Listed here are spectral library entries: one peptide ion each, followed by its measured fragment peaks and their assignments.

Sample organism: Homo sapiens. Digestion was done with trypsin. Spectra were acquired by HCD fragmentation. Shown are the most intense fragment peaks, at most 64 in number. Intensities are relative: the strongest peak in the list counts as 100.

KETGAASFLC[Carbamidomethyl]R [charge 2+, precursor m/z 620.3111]
129.103(45)
136.076(22)
156.079(12)
178.054(21)
187.145(42)
210.027(71)
215.140(40)
240.134(17) (b_2-H2O)
243.136(27)
274.831(15)
320.061(35)
361.927(14)
400.996(17)
480.493(14)
592.279(19)
669.645(15)
673.358(20)
682.335(18) (y_5)
744.429(100)
753.376(22) (y_6)
774.387(63) (b_8-H2O)
873.474(62)
881.429(33) (y_8)
982.485(81) (y_9)
988.529(28)
1033.782(18)
1111.533(42) (y_10)
Confidence: confident